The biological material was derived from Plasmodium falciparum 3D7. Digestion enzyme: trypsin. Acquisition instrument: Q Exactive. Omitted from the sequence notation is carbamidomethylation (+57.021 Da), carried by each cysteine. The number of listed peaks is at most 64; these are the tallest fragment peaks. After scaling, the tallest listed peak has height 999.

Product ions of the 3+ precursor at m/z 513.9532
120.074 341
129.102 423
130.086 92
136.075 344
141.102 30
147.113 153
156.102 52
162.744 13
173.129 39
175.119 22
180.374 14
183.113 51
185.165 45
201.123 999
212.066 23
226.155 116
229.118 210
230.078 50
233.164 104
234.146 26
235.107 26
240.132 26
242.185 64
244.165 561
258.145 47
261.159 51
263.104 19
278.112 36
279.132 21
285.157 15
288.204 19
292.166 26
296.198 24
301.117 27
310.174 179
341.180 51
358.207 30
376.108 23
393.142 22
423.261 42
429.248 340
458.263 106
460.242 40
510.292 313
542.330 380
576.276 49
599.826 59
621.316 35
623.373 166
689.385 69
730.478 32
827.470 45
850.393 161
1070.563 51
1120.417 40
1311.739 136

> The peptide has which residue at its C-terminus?
The residue is lysine (K).

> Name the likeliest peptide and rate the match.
{"DIIKNEGFLSLYK": "99%"}

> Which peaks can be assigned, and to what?
147.113 -> y(1) | 310.174 -> y(2) | 423.261 -> y(3) | 510.292 -> y(4) | 623.373 -> y(5) | 827.470 -> y(7) | 1070.563 -> y(9) | 599.826 -> y(10)(2+) | 1311.739 -> y(11) | 229.118 -> b(2) | 129.102 -> y(1)-18 | 130.086 -> y(1)-17 | 292.166 -> y(2)-18 | 201.123 -> a(2) | 233.164 -> int(FL-28) | 242.185 -> int(IK) | 261.159 -> int(FL) | 136.075 -> immonium Y
Probable co-eluting peptide: KESLYNDFIANPK (3+), giving 244.165 -> y(2) | 258.145 -> b(2) | 358.207 -> y(3) | 429.248 -> y(4) | 458.263 -> b(4) | 542.330 -> y(5) | 850.393 -> b(7)